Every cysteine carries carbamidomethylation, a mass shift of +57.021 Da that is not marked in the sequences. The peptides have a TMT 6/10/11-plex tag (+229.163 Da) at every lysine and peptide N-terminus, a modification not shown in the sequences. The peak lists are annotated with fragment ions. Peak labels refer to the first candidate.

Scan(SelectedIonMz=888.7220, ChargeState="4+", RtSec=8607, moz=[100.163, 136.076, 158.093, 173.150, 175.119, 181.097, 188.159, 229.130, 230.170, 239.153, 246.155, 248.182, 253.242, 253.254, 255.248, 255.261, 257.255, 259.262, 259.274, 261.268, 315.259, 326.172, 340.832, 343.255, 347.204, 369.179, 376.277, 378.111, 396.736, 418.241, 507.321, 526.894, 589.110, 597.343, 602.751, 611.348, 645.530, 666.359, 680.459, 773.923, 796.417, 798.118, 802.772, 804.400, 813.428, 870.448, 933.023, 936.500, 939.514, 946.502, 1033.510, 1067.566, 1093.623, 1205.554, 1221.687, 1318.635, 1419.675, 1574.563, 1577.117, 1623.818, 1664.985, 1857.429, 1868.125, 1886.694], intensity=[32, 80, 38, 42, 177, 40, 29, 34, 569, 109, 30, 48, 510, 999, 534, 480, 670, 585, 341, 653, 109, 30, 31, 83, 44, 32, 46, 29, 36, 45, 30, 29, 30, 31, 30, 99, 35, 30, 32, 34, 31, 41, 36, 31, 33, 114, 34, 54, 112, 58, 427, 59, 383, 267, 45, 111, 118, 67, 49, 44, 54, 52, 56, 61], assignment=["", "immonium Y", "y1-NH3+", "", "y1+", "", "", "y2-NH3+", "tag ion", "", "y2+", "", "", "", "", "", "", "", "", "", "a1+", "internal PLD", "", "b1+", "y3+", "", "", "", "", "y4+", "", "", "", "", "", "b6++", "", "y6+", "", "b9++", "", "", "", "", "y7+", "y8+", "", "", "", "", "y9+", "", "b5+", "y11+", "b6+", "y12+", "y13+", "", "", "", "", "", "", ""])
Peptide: LYKDDQPLDDNKTLGDYGFTFATAR
Reliability: confident
Modifications: only the fixed ones
Elemental formula: C152[13C]12H250N35[15N]3O49
Calculated monoisotopic mass: 3550.8552 Da
Precursor mass error: +1.0 ppm
Intensity explained: 32%
Bond coverage: 15 of 24
Protein: Elongin-B (MGAL_10B029034, A0A8B6FP56)
Position in protein: 72-96
Measured neutral mass: 3550.859 Da

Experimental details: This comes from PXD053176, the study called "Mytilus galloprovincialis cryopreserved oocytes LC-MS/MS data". This one is from Mytilus galloprovincialis. Recorded for this sample: material: oocytes; multiplexed conditions: seawater control, DMSO 1.5 M, ethylene glycol 1.5 M, each cryoprotectant with flash freezing or monitored slow freezing; fraction: 6. Digestion: trypsin. Instrument of acquisition: LTQ Orbitrap Elite.